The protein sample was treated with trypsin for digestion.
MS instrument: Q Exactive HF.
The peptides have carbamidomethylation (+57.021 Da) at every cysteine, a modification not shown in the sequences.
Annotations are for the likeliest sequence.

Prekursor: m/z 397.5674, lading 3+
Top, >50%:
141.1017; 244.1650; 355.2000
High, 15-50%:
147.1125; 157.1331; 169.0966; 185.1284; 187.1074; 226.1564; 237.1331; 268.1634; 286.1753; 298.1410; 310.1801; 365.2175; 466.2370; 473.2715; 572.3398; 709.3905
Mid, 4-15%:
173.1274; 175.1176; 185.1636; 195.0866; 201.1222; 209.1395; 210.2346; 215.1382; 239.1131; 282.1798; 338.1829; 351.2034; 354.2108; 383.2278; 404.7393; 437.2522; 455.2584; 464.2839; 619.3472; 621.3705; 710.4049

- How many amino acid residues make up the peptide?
  Residues: 11.

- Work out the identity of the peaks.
  141.1017 = a2; 147.1125 = y1; 157.1331 = AL-CO internal; 169.0966 = b2; 173.1274 = TV-CO internal; 185.1284 = AL internal; 201.1222 = TV internal; 209.1395 = VH-CO internal; 215.1382 = LT internal; 226.1564 = y2-H2O; 237.1331 = VH internal; 244.1650 = y2; 268.1634 = ALT-H2O internal; 282.1798 = b3; 286.1753 = ALT internal; 310.1801 = b6²⁺; 338.1829 = TVH internal; 354.2108 = y3-H2O; 355.2000 = y6²⁺; 365.2175 = b4-H2O; 383.2278 = b4; 404.7393 = y7²⁺; 437.2522 = TVHV internal; 455.2584 = y8²⁺; 464.2839 = b5-H2O; 466.2370 = HVTQ internal; 473.2715 = y4; 572.3398 = y5; 619.3472 = b6; 709.3905 = y6

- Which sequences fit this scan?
  1. PALTVHVTQPK - confident

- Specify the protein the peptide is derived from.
  Prosaposin (PSAP, P07602), residues 394 to 404.

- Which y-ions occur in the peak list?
  y1, y2, y4, y5, y6, y7 and y8.

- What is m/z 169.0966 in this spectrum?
  Ion b2 is the peak at m/z 169.0966: the first 2 residues (PA), charge 1+.